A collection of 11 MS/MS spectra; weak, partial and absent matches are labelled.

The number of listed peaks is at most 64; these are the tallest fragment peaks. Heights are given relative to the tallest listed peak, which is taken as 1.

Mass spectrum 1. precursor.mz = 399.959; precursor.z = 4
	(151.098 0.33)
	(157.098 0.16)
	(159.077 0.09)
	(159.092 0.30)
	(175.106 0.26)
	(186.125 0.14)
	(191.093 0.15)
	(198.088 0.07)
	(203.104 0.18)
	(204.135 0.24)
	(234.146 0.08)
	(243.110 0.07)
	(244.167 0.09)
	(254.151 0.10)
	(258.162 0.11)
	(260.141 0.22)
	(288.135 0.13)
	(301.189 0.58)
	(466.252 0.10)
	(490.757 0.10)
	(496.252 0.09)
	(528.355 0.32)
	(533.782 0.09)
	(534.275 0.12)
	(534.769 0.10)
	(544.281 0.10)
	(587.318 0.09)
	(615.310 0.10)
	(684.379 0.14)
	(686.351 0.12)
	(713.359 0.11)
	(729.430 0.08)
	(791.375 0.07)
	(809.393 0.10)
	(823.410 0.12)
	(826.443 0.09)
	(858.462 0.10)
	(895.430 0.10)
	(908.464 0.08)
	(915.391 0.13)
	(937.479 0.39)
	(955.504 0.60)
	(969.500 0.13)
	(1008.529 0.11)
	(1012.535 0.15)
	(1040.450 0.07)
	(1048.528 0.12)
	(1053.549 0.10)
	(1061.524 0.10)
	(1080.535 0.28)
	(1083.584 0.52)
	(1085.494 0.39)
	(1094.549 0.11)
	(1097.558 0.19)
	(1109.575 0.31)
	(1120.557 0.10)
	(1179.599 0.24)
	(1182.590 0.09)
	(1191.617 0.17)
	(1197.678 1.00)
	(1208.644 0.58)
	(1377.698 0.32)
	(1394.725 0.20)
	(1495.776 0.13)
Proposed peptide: TTWVTK[Carbamidomethyl]HAAENPGK
Chance of being right: 80%
Measured neutral mass: 1595.807 Da
Peaks accounted for: 204.135 = y2 | 301.189 = y3 | 151.098 = y3²⁺ | 615.310 = y6 | 686.351 = y7 | 823.410 = y8 | 1008.529 = y9 | 1109.575 = y10 | 1208.644 = y11 | 1394.725 = y12 | 1495.776 = y13 | 203.104 = b2 | 1053.549 = b9 | 1182.590 = b10 | 186.125 = y2-H2O | 496.252 = y9-NH3²⁺ | 1191.617 = y11-NH3 | 1377.698 = y12-NH3 | 175.106 = a2 | 159.092 = imm. W

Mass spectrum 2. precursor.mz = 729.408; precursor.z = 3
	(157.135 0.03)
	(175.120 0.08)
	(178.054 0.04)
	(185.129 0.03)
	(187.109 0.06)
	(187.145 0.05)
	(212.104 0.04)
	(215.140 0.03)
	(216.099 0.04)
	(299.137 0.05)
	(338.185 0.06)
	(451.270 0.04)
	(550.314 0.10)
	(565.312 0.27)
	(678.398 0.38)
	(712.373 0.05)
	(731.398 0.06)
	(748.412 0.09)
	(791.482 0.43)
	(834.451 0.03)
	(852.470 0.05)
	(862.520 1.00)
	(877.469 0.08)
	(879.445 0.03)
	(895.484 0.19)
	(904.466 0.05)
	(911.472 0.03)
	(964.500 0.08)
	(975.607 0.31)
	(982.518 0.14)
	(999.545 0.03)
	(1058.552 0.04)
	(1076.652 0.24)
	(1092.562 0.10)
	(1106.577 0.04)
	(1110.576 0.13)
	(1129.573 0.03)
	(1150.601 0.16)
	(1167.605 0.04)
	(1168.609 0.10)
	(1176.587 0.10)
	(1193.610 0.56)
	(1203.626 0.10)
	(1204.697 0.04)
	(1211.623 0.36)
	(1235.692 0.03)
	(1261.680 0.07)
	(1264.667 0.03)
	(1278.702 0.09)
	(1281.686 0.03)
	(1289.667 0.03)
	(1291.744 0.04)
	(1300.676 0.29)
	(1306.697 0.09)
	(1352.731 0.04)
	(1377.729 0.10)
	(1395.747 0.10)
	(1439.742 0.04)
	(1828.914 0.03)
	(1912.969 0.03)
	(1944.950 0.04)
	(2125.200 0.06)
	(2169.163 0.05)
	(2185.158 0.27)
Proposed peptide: [Carbamidomethyl]-LHNKPTFSQTIALLNIYR
Chance of being right: 70%
Measured neutral mass: 2185.202 Da
Peaks accounted for: 175.120 = y1 | 338.185 = y2 | 451.270 = y3 | 565.312 = y4 | 678.398 = y5 | 791.482 = y6 | 862.520 = y7 | 975.607 = y8 | 1076.652 = y9 | 1291.744 = y11 | 550.314 = b4 | 748.412 = b6 | 895.484 = b7 | 982.518 = b8 | 1110.576 = b9 | 1211.623 = b10 | 1395.747 = b12 | 877.469 = b7-H2O | 964.500 = b8-H2O | 1092.562 = b9-H2O | 1193.610 = b10-H2O | 1306.697 = b11-H2O | 1377.729 = b12-H2O | 157.135 = internal-IA-CO | 185.129 = internal-IA | 187.145 = internal-TI-CO | 215.140 = internal-TI | 216.099 = internal-SQ

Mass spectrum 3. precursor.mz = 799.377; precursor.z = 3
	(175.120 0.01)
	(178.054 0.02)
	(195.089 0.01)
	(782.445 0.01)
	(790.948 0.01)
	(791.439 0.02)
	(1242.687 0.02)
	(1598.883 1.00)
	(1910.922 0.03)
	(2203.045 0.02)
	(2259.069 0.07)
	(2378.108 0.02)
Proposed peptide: HGGSFPGGR[Dimethyl]FGSPSPGGYPGSYSR
Chance of being right: 30%
Measured neutral mass: 2395.109 Da
Peaks accounted for: 175.120 = y1 | 1910.922 = y19 | 2259.069 = y23 | 195.089 = b2

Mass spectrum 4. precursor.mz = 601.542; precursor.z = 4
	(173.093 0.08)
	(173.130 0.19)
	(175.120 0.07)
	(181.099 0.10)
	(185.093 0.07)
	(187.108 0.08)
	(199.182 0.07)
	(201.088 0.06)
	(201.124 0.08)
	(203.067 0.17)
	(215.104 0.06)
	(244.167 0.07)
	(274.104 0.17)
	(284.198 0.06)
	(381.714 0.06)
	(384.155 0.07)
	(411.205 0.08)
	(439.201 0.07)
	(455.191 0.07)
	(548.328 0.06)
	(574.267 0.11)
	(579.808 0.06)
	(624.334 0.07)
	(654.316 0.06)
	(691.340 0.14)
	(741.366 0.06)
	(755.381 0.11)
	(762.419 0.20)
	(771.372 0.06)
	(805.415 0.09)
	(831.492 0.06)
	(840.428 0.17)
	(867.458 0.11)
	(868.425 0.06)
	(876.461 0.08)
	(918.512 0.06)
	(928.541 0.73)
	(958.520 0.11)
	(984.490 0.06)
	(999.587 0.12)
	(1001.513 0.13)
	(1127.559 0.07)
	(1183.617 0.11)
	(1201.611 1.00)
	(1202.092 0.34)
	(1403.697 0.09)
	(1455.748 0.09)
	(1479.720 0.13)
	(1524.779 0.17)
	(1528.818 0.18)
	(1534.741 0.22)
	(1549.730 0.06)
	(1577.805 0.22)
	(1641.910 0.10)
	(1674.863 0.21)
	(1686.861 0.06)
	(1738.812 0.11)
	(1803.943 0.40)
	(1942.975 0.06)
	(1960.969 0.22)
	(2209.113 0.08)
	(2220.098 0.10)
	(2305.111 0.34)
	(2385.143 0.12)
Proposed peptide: no reliable match
Measured neutral mass: 2402.139 Da

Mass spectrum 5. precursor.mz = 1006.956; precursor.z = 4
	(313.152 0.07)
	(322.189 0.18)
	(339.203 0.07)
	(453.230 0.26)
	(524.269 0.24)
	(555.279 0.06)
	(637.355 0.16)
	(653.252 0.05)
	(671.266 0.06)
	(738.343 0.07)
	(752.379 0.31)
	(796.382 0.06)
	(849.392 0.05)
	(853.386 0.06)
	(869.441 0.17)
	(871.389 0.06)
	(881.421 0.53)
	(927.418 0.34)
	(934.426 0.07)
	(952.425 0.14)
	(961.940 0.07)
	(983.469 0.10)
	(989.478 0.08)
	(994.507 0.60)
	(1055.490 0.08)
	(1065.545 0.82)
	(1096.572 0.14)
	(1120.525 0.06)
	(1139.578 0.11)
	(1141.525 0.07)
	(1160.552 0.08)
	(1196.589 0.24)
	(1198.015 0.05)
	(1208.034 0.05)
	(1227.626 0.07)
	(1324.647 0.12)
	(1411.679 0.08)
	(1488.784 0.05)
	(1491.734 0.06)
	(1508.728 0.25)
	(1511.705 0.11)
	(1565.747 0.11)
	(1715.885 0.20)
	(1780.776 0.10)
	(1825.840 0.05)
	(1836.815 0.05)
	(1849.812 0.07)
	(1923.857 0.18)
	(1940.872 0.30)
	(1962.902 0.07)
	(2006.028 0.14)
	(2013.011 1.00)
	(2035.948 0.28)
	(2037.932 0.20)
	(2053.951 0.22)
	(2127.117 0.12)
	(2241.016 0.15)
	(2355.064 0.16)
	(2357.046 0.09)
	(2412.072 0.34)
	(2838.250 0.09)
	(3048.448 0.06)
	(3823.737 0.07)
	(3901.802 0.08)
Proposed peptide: [Carbamidomethyl]-MAAISESNINLC[Carbamidomethyl]GSHC[Carbamidomethyl]GVSIGEDGPSQMALEDLAMFR
Chance of being right: 15%
Close rivals: MAAISESNINLC[Carbamidomethyl]GSH[Carbamidomethyl]C[Carbamidomethyl]GVSIGEDGPSQMALEDLAMFR (10%); MAAISESNINLC[Carbamidomethyl]GSHC[Carbamidomethyl]GVSIGE[Carbamidomethyl]DGPSQMALEDLAMFR (5%)
The doubt is over which residue is modified.
Measured neutral mass: 4023.795 Da
Peaks accounted for (best match): 322.189 = y2 | 453.230 = y3 | 524.269 = y4 | 637.355 = y5 | 752.379 = y6 | 881.421 = y7 | 994.507 = y8 | 1065.545 = y9 | 1196.589 = y10 | 1324.647 = y11 | 1411.679 = y12 | 1508.728 = y13 | 1565.747 = y14 | 1055.490 = y29³⁺ | 1849.812 = y17-NH3 | 1962.902 = y18-NH3 | 313.152 = internal-PSQ

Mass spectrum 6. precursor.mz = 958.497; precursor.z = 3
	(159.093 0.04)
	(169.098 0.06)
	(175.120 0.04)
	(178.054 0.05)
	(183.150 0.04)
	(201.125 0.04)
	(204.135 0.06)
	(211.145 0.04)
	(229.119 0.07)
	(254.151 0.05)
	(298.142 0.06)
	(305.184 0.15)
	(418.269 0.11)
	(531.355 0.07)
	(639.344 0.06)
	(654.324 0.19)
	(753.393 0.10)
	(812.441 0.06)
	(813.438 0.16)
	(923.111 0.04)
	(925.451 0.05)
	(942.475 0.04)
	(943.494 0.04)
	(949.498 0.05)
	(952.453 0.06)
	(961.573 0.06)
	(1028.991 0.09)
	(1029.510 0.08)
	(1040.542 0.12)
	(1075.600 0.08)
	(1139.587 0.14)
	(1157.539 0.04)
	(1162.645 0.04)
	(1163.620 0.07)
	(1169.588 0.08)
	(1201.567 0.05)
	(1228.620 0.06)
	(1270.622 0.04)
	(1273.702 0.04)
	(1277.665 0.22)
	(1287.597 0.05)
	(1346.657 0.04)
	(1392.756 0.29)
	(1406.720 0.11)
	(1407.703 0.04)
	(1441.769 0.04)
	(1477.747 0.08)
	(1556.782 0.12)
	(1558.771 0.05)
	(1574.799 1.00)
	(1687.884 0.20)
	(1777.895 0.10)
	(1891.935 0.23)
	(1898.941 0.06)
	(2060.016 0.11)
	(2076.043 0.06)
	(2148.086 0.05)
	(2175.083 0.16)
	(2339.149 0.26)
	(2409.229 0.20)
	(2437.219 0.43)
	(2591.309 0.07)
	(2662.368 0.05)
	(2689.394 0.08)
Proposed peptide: IREESNTKIDLPAEN[Deamidated]SNSETIIITGK
Chance of being right: 75%
Close rivals: IREESNTKIDLPAENSN[Deamidated]SETIIITGK (10%)
The doubt is over which residue is modified.
Measured neutral mass: 2872.469 Da
Peaks accounted for (best match): 204.135 = y2 | 305.184 = y3 | 418.269 = y4 | 531.355 = y5 | 1075.600 = y10 | 1162.645 = y11 | 1277.665 = y12 | 1406.720 = y13 | 1477.747 = y14 | 1574.799 = y15 | 1687.884 = y16 | 1228.620 = b22²⁺ | 201.125 = y4-NH3²⁺ | 1556.782 = y15-H2O | 949.498 = y18-H2O²⁺ | 1169.588 = b10-NH3 | 298.142 = internal-PAE

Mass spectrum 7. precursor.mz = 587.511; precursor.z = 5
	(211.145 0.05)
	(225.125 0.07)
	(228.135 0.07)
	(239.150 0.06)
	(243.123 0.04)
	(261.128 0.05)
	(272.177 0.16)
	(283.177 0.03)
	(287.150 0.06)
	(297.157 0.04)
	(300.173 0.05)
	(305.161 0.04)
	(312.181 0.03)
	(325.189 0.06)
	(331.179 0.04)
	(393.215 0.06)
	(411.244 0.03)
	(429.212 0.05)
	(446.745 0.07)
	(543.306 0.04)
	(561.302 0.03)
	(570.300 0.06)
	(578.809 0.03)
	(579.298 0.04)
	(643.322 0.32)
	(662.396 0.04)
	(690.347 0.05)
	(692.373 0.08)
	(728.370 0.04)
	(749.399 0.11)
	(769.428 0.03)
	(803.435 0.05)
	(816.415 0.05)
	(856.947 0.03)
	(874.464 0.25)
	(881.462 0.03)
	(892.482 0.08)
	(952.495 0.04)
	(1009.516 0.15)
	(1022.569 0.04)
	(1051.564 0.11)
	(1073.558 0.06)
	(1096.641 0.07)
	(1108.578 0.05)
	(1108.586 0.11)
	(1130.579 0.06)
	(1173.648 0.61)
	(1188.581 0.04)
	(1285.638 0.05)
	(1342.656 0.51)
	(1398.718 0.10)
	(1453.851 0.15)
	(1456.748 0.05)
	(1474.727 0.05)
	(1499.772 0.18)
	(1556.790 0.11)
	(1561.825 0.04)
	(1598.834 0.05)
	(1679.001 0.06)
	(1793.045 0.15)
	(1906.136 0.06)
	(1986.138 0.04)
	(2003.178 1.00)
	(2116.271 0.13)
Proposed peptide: [Carbamidomethyl]-GIDIHGVPYVINVTLPDEKQNYVHR
Chance of being right: 60%
Measured neutral mass: 2932.519 Da
Peaks accounted for: 312.181 = y2 | 411.244 = y3 | 816.415 = y6 | 1073.558 = y8 | 1188.581 = y9 | 1285.638 = y10 | 643.322 = y10²⁺ | 429.212 = y10³⁺ | 1398.718 = y11 | 1499.772 = y12 | 1598.834 = y13 | 856.947 = y14²⁺ | 228.135 = b2 | 297.157 = b5²⁺ | 749.399 = b7 | 1009.516 = b9 | 1108.578 = b10

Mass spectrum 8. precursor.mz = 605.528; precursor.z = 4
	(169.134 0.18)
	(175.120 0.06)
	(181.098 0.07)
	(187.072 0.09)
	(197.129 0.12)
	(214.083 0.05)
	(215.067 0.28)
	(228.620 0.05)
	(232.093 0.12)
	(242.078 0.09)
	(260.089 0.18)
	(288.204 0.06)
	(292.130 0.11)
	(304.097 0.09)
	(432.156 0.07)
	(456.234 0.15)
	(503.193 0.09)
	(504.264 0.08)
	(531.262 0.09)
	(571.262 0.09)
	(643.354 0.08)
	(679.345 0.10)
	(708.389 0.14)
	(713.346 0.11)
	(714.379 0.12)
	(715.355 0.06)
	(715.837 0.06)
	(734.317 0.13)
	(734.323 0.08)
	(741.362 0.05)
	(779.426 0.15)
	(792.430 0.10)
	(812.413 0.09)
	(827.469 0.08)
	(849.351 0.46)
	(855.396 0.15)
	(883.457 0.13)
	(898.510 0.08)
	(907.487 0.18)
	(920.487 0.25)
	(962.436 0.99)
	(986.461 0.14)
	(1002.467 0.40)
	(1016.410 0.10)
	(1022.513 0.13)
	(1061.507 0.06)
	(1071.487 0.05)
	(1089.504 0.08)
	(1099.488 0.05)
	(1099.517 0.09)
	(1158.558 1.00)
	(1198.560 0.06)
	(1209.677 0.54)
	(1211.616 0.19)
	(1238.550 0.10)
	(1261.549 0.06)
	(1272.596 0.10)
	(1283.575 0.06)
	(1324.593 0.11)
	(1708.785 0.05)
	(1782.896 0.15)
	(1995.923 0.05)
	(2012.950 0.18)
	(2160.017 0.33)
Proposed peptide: [Carbamidomethyl]-DSFDDRGPSLNPVLDYDHGSR
Chance of being right: 65%
Close rivals: D[Carbamidomethyl]SFDDRGPSLNPVLDYDHGSR (5%)
The doubt is over which residue is modified.
Measured neutral mass: 2418.083 Da
Peaks accounted for (best match): 175.120 = y1 | 456.234 = y4 | 228.620 = y4²⁺ | 571.262 = y5 | 734.323 = y6 | 849.351 = y7 | 962.436 = y8 | 1061.507 = y9 | 531.262 = y9²⁺ | 1158.558 = y10 | 1272.596 = y11 | 1782.896 = y16 | 2012.950 = y18 | 2160.017 = y19 | 260.089 = b2 | 1261.549 = b11 | 1995.923 = y18-NH3 | 242.078 = b2-H2O | 1016.410 = b9-H2O | 232.093 = a2 | 169.134 = internal-PV-CO | 197.129 = internal-PV

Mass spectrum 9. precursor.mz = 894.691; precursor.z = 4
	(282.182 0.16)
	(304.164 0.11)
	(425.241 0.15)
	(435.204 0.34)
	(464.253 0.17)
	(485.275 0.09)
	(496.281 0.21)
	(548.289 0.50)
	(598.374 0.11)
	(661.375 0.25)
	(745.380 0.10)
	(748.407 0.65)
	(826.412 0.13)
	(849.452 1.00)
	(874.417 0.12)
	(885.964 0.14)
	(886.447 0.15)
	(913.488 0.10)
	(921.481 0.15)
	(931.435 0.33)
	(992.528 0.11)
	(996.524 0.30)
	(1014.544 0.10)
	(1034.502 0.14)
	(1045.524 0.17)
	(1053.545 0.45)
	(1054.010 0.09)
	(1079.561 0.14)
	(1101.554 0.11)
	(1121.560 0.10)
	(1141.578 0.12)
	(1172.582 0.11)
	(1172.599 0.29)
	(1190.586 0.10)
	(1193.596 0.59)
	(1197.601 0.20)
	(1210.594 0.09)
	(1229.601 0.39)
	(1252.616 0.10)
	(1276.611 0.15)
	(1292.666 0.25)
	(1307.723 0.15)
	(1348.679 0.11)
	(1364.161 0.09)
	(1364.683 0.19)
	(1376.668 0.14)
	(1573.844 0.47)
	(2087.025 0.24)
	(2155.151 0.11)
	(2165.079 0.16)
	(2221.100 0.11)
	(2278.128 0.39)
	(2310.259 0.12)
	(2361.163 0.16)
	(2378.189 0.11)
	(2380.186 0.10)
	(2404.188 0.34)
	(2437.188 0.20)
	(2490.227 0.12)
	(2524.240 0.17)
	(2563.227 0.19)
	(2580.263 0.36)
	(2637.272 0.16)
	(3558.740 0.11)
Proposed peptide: [Carbamidomethyl]-KLADQC[Carbamidomethyl]TGLQGFLVFHSFGGGTGSGFTSLLMER
Chance of being right: 55%
Close rivals: K[Carbamidomethyl]LADQC[Carbamidomethyl]TGLQGFLVFHSFGGGTGSGFTSLLMER (20%)
The doubt is over which residue is modified.
Measured neutral mass: 3574.735 Da
Peaks accounted for (best match): 304.164 = y2 | 435.204 = y3 | 548.289 = y4 | 661.375 = y5 | 748.407 = y6 | 849.452 = y7 | 996.524 = y8 | 1053.545 = y9 | 1197.601 = y11 | 2087.025 = y20 | 2404.188 = y23 | 485.275 = b4 | 874.417 = b7 | 931.435 = b8 | 1172.582 = b10 | 1229.601 = b11 | 1376.668 = b12 | 745.380 = b13²⁺ | 2221.100 = b20 | 2278.128 = b21 | 2580.263 = b25 | 1364.161 = b26²⁺ | 1193.596 = y23-H2O²⁺ | 282.182 = b2-NH3 | 1045.524 = b18-NH3²⁺ | 2361.163 = b22-H2O | 2563.227 = b25-NH3 | 1348.679 = a12

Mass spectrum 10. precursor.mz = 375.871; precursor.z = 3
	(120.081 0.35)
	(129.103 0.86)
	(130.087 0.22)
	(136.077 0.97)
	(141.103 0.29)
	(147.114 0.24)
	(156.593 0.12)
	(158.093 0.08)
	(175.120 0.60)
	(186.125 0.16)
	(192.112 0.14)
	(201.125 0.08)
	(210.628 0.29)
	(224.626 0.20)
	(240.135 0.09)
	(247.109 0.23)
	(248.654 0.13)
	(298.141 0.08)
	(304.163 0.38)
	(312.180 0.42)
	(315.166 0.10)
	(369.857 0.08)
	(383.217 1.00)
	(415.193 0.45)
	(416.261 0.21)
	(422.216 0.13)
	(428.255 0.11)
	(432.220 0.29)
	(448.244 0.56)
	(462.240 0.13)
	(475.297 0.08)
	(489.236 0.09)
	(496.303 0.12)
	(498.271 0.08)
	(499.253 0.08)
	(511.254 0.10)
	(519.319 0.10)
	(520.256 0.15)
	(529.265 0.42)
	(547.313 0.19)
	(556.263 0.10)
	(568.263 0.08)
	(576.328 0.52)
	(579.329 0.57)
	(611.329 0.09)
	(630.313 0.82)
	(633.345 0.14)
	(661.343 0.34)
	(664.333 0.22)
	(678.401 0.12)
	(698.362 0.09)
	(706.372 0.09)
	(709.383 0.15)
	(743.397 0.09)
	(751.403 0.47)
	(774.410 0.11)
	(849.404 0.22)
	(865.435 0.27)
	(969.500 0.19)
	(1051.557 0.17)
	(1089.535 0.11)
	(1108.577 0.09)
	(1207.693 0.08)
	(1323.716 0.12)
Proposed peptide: KE[Carbamidomethyl]LSDIAHR
Chance of being right: 50%
Close rivals: K[Carbamidomethyl]ELSDIAHR (25%)
The doubt is over which residue is modified.
Measured neutral mass: 1124.591 Da
Peaks accounted for (best match): 175.120 = y1 | 312.180 = y2 | 156.593 = y2²⁺ | 383.217 = y3 | 192.112 = y3²⁺ | 496.303 = y4 | 248.654 = y4²⁺ | 611.329 = y5 | 698.362 = y6 | 315.166 = b2 | 428.255 = b3 | 630.313 = b5 | 743.397 = b6 | 158.093 = y1-NH3 | 298.141 = b2-NH3

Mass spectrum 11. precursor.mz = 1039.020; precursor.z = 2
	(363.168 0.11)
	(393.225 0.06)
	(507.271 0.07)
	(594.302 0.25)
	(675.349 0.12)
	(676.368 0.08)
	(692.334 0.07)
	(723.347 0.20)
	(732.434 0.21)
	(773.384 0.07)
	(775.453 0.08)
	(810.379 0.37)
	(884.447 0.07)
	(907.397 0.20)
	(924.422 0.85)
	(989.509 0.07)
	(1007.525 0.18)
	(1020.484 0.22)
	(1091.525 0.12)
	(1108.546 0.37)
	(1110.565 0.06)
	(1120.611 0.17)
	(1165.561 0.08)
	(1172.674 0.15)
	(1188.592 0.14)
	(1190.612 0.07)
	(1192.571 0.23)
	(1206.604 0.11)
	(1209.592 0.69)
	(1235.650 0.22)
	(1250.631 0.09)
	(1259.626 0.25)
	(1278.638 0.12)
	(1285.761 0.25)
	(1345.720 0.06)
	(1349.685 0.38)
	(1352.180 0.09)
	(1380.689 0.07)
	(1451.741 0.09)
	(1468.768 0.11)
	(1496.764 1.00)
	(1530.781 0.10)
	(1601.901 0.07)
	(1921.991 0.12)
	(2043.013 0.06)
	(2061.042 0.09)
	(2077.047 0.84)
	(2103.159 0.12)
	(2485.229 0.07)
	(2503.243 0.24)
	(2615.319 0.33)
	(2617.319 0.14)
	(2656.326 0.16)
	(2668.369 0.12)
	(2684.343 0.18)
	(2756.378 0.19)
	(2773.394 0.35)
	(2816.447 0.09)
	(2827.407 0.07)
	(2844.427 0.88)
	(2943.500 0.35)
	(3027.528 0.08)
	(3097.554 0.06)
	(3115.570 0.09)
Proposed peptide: unassigned
Measured neutral mass: 2076.025 Da

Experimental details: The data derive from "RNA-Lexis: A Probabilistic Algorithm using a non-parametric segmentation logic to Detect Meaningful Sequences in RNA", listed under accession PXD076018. Organism(s): Homo sapiens. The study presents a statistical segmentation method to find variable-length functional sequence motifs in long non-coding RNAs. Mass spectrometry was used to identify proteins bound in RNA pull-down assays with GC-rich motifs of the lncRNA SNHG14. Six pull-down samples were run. The peptides result from digestion with trypsin. Instrument | Orbitrap Exploris 480. Peaks come from MaxQuant's processed lists, in which most multiply charged fragments are given as 1+.